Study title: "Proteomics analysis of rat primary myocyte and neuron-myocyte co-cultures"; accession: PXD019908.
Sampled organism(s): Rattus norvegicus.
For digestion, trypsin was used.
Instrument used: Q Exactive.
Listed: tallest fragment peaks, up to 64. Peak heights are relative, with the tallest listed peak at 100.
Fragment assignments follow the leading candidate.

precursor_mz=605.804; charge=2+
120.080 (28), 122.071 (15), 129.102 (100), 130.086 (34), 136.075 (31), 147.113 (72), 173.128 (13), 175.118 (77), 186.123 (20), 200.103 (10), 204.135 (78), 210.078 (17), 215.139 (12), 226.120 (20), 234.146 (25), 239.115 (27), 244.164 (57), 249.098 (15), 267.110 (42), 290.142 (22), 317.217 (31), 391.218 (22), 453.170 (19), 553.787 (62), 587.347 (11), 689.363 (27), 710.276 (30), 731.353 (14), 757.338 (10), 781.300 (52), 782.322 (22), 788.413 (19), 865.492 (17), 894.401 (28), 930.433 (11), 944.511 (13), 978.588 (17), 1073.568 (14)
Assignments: {"147.113": "y1 +K", "204.135": "y2 +G", "317.217": "y3 +L", "944.511": "y9", "1073.568": "y10 +E", "267.110": "b2 +HE", "453.170": "b4 +AD", "710.276": "b6 +QE", "781.300": "b7 +A", "894.401": "b8 +L", "129.102": "y1-18", "130.086": "y1-17", "186.123": "y2-18", "249.098": "b2-18", "239.115": "a2"}
Top candidate: HEADQEALLGK
How sure: 0.99
Modifications: none; Chemical formula: C51H83N15O19; Bond coverage: 8 of 10; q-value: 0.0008; Source protein: Equilibrative nucleoside transporter 3 (Slc29a3, Q80WK7); Precursor neutral mass: 1209.593 Da; Residues the ladder does not order: A3-D4, Q5-E6